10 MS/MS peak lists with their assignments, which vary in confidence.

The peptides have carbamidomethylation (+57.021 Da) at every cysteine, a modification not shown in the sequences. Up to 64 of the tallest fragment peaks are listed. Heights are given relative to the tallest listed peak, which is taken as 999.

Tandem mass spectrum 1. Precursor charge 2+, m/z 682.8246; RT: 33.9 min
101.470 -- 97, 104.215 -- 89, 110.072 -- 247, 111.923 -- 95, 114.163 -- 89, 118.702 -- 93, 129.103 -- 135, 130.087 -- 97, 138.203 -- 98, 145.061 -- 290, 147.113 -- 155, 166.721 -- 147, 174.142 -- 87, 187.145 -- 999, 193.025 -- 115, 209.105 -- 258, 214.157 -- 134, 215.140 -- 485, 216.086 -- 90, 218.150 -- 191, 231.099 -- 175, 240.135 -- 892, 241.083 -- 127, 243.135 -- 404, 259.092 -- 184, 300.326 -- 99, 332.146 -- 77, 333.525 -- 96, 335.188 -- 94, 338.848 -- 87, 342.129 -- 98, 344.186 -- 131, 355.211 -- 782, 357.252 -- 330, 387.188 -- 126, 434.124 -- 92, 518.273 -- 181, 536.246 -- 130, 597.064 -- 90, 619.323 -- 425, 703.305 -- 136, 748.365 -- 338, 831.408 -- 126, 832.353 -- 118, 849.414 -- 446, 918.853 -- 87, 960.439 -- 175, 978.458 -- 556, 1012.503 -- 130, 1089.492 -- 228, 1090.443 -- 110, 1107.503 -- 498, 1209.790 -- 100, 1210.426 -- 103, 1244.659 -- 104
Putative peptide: [+43.0058]-TLEETETYHAK
Estimated confidence: 99%
Theoretical neutral mass: 1363.6256 Da
Annotation: 147.11 y1 | 218.15 y2 | 355.21 y3 | 518.27 y4 | 619.32 y5 | 748.37 y6 | 849.41 y7 | 978.46 y8 | 1107.50 y9 | 145.06 b1 | 387.19 b3 | 129.10 y1-H2O | 130.09 y1-NH3 | 831.41 y7-H2O | 960.44 y8-H2O | 1089.49 y9-H2O | 240.14 b2-H2O | 209.11 int HA | 215.14 int LE-CO | 231.10 int ET | 241.08 int EE-H2O | 243.14 int LE | 259.09 int EE | 332.15 int TET | 110.07 imm H

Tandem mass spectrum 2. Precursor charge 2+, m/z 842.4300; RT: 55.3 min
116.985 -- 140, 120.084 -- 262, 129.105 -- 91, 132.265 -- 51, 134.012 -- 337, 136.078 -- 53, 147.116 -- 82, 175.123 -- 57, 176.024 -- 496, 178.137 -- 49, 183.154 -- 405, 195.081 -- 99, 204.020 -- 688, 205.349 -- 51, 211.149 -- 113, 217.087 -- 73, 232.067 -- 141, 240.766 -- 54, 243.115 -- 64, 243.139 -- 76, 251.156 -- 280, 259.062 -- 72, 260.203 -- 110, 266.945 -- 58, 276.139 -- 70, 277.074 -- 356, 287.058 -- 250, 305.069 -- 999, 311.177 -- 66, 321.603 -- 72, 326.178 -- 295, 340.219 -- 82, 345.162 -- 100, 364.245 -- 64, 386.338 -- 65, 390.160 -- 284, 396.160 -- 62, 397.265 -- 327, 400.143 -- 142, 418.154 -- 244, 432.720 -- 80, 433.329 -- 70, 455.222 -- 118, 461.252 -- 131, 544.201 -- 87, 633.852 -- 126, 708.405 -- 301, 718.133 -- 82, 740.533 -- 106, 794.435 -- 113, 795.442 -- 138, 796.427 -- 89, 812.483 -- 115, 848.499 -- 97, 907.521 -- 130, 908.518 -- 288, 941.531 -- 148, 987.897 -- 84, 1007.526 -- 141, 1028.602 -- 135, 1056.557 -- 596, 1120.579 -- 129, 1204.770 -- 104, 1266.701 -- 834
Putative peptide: [+43.0058]-CTLPIDESNTIHLK
Estimated confidence: 60%
Next best: IHQGEHFREVM[+15.9949]KR selected as M+1 (10%)
Another sequence also explains some of the peaks.
Annotation (first sequence): 708.41 y6-NH3 | 795.44 y7-NH3

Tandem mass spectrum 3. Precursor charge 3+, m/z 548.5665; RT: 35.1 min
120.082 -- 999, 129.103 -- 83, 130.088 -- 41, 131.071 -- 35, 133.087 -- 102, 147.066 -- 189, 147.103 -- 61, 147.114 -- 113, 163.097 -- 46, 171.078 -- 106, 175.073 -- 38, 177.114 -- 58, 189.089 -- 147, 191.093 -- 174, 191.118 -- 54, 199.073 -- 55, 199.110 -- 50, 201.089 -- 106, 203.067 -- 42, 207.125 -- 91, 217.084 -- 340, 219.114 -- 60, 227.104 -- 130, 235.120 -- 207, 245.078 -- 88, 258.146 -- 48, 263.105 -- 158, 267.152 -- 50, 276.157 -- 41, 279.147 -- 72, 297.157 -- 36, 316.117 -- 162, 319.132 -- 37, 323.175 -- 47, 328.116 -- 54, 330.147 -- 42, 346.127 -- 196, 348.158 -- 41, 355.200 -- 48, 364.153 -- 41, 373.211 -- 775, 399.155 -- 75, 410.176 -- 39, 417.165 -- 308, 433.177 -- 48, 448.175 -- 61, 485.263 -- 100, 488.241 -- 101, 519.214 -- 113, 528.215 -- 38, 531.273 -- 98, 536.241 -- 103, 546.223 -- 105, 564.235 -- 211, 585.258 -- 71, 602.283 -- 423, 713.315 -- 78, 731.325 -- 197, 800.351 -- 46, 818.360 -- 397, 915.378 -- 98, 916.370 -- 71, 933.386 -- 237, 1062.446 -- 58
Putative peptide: TDEAFFDSENDPEK
Estimated confidence: 99%
Theoretical neutral mass: 1642.6635 Da
Annotation: 147.11 y1 | 276.16 y2 | 373.21 y3 | 488.24 y4 | 602.28 y5 | 731.33 y6 | 818.36 y7 | 933.39 y8 | 217.08 b2 | 346.13 b3 | 417.17 b4 | 564.24 b5 | 129.10 y1-H2O | 130.09 y1-NH3 | 258.15 y2-H2O | 355.20 y3-H2O | 585.26 y5-NH3 | 713.32 y6-H2O | 800.35 y7-H2O | 915.38 y8-H2O | 1062.45 y9-H2O | 199.07 b2-H2O | 328.12 b3-H2O | 399.16 b4-H2O | 546.22 b5-H2O | 189.09 a2 | 536.24 a5 | 175.07 int DS-CO | 191.12 int AF-CO | 199.11 int PE-CO | 201.09 int EA | 203.07 int DS | 219.11 int AF | 227.10 int PE | 245.08 int DE | 263.11 int FD | 316.12 int DEA | 330.15 int EAF-H2O | 348.16 int EAF | 410.18 int FFD | 120.08 imm F

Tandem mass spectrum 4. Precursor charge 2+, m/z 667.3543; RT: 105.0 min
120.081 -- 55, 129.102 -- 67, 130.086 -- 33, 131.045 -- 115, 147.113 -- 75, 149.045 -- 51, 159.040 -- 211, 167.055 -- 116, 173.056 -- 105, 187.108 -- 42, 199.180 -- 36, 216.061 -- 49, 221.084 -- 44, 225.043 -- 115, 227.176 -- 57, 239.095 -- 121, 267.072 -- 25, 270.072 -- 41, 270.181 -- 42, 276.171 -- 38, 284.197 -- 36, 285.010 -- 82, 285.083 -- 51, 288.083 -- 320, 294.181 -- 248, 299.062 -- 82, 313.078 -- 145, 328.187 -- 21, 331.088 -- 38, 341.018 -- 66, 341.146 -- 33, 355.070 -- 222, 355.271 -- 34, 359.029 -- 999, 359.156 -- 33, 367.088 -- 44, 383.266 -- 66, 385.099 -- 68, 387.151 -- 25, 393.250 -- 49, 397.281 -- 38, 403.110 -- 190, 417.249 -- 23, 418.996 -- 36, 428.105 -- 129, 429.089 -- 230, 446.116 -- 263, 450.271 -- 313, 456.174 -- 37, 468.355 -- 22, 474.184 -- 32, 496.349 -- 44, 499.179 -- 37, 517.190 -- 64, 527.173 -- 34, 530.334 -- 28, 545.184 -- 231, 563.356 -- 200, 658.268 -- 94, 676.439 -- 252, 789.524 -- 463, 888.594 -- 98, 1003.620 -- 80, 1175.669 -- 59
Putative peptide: [+43.0058]-DGDDVIIIGVFK
Estimated confidence: 99%
Theoretical neutral mass: 1332.6925 Da
Annotation: 147.11 y1 | 294.18 y2 | 393.25 y3 | 450.27 y4 | 563.36 y5 | 676.44 y6 | 789.52 y7 | 888.59 y8 | 1003.62 y9 | 1175.67 y11 | 159.04 b1 | 216.06 b2 | 331.09 b3 | 446.12 b4 | 545.18 b5 | 658.27 b6 | 129.10 y1-H2O | 130.09 y1-NH3 | 276.17 y2-H2O | 313.08 b3-H2O | 428.11 b4-H2O | 527.17 b5-H2O | 131.05 a1 | 517.19 a5 | 173.06 int GD | 199.18 int II-CO | 227.18 int II | 270.18 int IGV | 284.20 int IIG | 288.08 int GDD | 328.19 int DVI | 383.27 int IIGV | 387.15 int GDDV | 397.28 int IIIG | 417.25 int IGVF | 120.08 imm F

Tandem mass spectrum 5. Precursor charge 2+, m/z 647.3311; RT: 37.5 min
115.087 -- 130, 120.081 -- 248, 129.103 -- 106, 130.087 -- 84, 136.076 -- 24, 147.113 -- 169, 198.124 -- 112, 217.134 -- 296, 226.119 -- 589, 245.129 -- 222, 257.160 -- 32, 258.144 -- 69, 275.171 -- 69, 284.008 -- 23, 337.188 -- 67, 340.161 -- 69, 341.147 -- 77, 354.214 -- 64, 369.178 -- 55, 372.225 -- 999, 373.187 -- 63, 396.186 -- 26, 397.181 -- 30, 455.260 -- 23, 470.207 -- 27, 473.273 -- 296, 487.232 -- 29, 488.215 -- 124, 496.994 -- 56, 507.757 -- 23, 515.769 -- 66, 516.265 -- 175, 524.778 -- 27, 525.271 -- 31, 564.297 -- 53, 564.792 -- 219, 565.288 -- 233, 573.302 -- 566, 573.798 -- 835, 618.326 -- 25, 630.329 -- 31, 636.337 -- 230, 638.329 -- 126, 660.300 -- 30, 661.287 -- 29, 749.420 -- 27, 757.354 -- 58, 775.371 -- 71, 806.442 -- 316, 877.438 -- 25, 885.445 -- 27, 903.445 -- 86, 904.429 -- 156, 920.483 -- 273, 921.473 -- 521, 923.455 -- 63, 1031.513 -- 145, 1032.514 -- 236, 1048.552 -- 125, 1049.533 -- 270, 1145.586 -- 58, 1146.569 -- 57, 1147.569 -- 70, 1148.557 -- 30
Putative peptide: FPQN[+0.9840]GLYTPQK
Estimated confidence: 99%
Theoretical neutral mass: 1292.6401 Da
Annotation: 147.11 y1 | 275.17 y2 | 372.23 y3 | 473.27 y4 | 636.34 y5 | 749.42 y6 | 806.44 y7 | 921.47 y8 | 1049.53 y9 | 525.27 y9++ | 1146.57 y10 | 573.80 y10++ | 245.13 b2 | 373.19 b3 | 488.22 b4 | 129.10 y1-H2O | 130.09 y1-NH3 | 257.16 y2-H2O | 258.14 y2-NH3 | 354.21 y3-H2O | 455.26 y4-H2O | 618.33 y5-H2O | 1031.51 y9-H2O | 1032.51 y9-NH3 | 516.27 y9-H2O++ | 564.79 y10-H2O++ | 565.29 y10-NH3++ | 470.21 b4-H2O | 904.43 b8-H2O | 217.13 a2 | 638.33 p-H2O++ | 198.12 int PQ-CO | 226.12 int PQ | 341.15 int PQN[+0.9840] | 120.08 imm F | 136.08 imm Y | 1147.57 y10 M+1

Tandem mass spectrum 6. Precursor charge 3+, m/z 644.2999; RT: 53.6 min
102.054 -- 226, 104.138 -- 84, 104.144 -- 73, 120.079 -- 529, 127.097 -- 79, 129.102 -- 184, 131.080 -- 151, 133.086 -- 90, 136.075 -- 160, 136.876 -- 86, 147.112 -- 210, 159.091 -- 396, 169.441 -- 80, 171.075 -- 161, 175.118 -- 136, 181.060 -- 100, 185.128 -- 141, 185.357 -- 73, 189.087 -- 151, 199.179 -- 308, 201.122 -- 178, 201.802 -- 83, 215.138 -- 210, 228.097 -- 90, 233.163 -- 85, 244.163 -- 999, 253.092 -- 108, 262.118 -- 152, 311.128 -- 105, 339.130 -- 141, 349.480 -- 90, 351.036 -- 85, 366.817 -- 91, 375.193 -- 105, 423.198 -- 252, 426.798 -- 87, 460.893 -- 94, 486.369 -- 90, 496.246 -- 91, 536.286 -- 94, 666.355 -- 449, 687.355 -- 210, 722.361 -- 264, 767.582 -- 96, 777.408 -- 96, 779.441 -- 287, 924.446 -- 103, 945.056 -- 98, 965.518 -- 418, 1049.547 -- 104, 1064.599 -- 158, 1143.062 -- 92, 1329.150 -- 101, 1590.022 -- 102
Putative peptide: ESGTDDFN[+0.9840]VWIGLHDPK
Estimated confidence: 75%
Next best: ESGTDDFNVWIGLHDPK selected as M+1 (15%)
Deamidation and a 13C precursor both add about 1 Da.
Annotation (first sequence): 147.11 y1 | 244.16 y2 | 496.25 y4 | 666.36 y6 | 779.44 y7 | 965.52 y8 | 1064.60 y9 | 129.10 y1-H2O | 102.05 a1 | 189.09 a2 | 253.09 int HD | 423.20 int GLHD | 120.08 imm F | 159.09 imm W

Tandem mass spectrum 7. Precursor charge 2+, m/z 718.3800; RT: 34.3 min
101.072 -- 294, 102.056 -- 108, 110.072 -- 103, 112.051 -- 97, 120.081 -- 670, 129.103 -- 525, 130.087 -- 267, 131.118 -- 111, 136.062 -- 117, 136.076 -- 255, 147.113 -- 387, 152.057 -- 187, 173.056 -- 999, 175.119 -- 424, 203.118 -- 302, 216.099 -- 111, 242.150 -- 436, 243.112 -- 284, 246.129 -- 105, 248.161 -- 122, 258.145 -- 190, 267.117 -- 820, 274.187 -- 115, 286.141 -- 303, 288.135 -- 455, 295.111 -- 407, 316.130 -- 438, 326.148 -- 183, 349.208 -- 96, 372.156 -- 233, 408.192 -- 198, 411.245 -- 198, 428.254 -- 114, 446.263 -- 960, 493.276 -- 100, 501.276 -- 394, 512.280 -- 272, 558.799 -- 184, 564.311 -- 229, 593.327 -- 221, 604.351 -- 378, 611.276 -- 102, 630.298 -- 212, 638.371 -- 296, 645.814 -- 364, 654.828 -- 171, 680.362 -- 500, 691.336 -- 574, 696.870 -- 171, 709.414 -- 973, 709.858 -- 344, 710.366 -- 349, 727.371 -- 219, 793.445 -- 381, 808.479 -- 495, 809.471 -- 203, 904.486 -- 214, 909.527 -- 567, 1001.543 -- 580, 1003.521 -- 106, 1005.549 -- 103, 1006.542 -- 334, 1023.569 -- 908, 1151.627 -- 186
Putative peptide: [+42.0106]-ELQNTVANLHVR
Estimated confidence: 90%
Theoretical neutral mass: 1434.7579 Da
Annotation: 175.12 y1 | 274.19 y2 | 411.25 y3 | 638.37 y5 | 709.41 y6 | 808.48 y7 | 909.53 y8 | 1023.57 y9 | 1151.63 y10 | 727.37 b6 | 446.26 y8-H2O++ | 1005.55 y9-H2O | 1006.54 y9-NH3 | 101.07 imm Q | 102.06 imm E | 110.07 imm H

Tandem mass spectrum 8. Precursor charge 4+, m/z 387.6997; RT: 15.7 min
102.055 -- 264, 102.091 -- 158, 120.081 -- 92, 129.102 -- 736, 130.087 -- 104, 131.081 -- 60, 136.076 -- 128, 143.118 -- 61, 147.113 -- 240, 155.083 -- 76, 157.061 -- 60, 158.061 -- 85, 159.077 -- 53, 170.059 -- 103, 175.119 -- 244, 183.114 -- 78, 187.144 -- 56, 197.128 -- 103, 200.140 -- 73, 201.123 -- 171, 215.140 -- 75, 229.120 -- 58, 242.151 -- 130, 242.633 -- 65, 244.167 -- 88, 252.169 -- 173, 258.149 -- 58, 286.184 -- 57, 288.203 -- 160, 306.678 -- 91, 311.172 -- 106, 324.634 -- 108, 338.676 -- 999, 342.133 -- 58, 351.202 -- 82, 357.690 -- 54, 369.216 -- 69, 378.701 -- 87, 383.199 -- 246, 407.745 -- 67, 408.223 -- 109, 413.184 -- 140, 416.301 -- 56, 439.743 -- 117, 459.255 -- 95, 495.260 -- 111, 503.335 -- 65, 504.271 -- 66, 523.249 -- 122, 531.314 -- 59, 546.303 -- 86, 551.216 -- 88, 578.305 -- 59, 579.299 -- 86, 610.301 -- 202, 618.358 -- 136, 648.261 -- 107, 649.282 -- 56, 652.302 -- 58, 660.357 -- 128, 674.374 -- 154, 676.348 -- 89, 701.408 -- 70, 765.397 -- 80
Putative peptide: EAKPDELM[+15.9949]DSKLR
Estimated confidence: 90%
Next best: EAKPEDLM[+15.9949]DSKLR (10%)
Another sequence also explains some of the peaks.
Theoretical neutral mass: 1546.7661 Da
Annotation (first sequence): 175.12 y1 | 288.20 y2 | 416.30 y3 | 503.34 y4 | 252.17 y4++ | 618.36 y5 | 765.40 y6 | 383.20 y6++ | 439.74 y7++ | 504.27 y8++ | 610.30 y10++ | 200.14 y3-NH3++ | 351.20 y6-CH4SO++ | 407.75 y7-CH4SO++ | 495.26 y8-H2O++ | 578.31 y10-CH4SO++ | 311.17 b3-H2O | 408.22 b4-H2O | 523.25 b5-H2O | 652.30 b6-H2O | 102.06 a1 | 342.13 int PDE

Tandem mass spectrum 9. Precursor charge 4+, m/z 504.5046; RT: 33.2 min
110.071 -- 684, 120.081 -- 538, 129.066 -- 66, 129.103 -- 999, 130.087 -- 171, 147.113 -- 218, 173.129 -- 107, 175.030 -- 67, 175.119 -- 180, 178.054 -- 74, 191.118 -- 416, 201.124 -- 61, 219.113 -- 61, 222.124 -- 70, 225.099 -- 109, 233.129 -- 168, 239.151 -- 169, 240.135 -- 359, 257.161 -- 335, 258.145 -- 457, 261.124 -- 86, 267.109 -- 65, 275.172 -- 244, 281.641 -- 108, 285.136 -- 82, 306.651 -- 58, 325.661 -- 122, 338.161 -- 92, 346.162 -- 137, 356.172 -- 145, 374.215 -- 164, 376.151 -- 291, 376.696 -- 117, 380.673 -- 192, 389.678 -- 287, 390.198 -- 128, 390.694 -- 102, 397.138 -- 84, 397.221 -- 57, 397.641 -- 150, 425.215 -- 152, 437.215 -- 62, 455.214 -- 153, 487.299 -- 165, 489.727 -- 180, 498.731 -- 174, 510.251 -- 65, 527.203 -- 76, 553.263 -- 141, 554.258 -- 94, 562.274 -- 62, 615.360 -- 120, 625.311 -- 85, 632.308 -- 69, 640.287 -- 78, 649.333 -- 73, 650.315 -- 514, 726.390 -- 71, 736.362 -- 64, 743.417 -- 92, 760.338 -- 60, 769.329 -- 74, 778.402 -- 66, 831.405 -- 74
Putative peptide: AFHSSLHESIQKPYN[+0.9840]QK
Estimated confidence: 98%
Theoretical neutral mass: 2013.9908 Da
Annotation: 147.11 y1 | 275.17 y2 | 390.20 y3 | 553.26 y4 | 650.32 y5 | 325.66 y5++ | 219.11 b2 | 356.17 b3 | 390.69 b7++ | 455.21 b8++ | 498.73 b9++ | 129.10 y1-H2O | 130.09 y1-NH3 | 257.16 y2-H2O | 258.15 y2-NH3 | 338.16 b3-H2O | 625.31 b6-H2O | 489.73 b9-H2O++ | 191.12 a2 | 173.13 int SL-CO | 201.12 int SL | 225.10 int HS | 233.13 int PY-CO | 261.12 int PY | 267.11 int HE | 285.14 int FH | 376.15 int PYN[+0.9840] | 425.22 int HSSL | 110.07 imm H | 120.08 imm F

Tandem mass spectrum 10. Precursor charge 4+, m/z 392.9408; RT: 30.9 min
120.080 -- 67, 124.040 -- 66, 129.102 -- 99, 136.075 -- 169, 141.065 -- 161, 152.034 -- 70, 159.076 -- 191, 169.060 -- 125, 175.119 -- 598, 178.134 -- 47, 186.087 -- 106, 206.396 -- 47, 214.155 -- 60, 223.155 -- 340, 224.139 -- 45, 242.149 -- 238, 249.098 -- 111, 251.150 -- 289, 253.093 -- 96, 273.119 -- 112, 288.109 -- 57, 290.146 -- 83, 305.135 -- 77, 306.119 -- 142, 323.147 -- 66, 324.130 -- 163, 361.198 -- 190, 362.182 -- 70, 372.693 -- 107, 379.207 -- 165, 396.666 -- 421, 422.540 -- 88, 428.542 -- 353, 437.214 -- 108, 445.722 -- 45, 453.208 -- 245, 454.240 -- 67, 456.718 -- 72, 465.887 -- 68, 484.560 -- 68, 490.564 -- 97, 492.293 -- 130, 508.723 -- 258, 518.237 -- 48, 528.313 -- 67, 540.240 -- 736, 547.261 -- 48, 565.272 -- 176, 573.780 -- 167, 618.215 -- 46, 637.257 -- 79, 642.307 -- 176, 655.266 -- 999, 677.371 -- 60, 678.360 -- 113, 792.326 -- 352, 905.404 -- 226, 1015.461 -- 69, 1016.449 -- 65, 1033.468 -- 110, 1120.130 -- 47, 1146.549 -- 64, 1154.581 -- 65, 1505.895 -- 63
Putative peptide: VGQ[+0.9840]HLQLHDSYDR
Estimated confidence: 80%
Next best: VGQHLQLHDSYDR selected as M+1 (20%)
Deamidation and a 13C precursor both add about 1 Da.
Annotation (first sequence): 175.12 y1 | 290.15 y2 | 453.21 y3 | 540.24 y4 | 655.27 y5 | 792.33 y6 | 396.67 y6++ | 905.40 y7 | 1033.47 y8 | 1146.55 y9 | 573.78 y9++ | 642.31 y10++ | 428.54 y10+++ | 490.56 y12+++ | 273.12 y2-NH3 | 637.26 y5-H2O | 1015.46 y8-H2O | 1016.45 y8-NH3 | 508.72 y8-NH3++ | 565.27 y9-NH3++ | 129.10 a2 | 214.16 int LQ-CO | 223.16 int HL-CO | 242.15 int LQ | 251.15 int HL | 253.09 int HD | 324.13 int GQ[+0.9840]H | 379.21 int HLQ | 437.21 int GQ[+0.9840]HL | 492.29 int HLQL | 136.08 imm Y

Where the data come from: Material from Homo sapiens was analysed. Proteins were cut into peptides with trypsin. Ion dissociation was performed by HCD.